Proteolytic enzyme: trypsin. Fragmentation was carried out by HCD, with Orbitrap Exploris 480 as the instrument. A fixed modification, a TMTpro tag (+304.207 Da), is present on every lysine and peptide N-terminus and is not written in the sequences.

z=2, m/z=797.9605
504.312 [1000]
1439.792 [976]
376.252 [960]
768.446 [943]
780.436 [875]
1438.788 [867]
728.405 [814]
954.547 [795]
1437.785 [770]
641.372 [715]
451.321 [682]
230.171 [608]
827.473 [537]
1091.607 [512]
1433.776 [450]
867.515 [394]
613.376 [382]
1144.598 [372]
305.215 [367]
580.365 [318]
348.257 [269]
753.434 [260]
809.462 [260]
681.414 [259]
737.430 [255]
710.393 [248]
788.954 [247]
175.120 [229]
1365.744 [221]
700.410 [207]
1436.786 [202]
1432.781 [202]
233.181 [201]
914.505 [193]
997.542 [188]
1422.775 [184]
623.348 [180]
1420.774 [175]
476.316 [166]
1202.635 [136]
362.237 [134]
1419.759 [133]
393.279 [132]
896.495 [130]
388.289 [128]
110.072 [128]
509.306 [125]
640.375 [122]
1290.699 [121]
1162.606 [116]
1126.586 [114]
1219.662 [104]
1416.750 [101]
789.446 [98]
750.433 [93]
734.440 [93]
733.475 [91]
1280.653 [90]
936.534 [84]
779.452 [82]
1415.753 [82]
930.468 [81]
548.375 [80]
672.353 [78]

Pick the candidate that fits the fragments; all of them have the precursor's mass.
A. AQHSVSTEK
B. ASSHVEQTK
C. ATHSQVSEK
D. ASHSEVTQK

Pick A, AQHSVSTEK. The b and y ions that match come to 15 for A, 5 for B, 5 for C and 4 for D.

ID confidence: 0.99
Fragment assignments: {"immonium H": 110.07, "cleaved tag": 305.22, "a1": 348.26, "b1": 376.25, "y1": 451.32, "a2": 476.32, "b2": 504.31, "y2": 580.37, "a3": 613.38, "b3": 641.37, "y3": 681.41, "a4": 700.41, "b4-H2O": 710.39, "b4": 728.41, "y4-H2O": 750.43, "y4": 768.45, "precursor-H2O(2+)": 788.95, "precursor-NH3(2+)": 789.45, "b5-H2O": 809.46, "b5": 827.47, "y5": 867.52, "b6-H2O": 896.50, "b6": 914.51, "y6-H2O": 936.53, "y6": 954.55, "b7-H2O": 997.54, "y7": 1091.61, "b8-H2O": 1126.59, "b8": 1144.60, "y8-NH3": 1202.64, "y8": 1219.66}